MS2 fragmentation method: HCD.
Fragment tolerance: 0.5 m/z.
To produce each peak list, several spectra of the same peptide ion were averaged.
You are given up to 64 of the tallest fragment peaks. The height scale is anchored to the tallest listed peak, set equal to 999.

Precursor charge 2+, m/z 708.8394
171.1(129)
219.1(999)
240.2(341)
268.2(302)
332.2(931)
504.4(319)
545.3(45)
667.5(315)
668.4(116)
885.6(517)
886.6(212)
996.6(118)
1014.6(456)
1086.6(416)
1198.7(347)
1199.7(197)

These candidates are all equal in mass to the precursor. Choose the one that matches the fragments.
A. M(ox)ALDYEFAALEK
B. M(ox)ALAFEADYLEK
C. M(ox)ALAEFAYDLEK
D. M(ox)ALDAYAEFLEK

M(ox)ALAEFAYDLEK, labeled C.

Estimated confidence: almost certain
Annotation:
- y4, 504.4
- y5, 667.5
- y7, 885.6
- y8, 1014.6
- y10, 1198.7
- b2, 219.1
- b3, 332.2
- y8-18, 996.6
- y5 iso1, 668.4
- y7 iso1, 886.6
- y10 iso1, 1199.7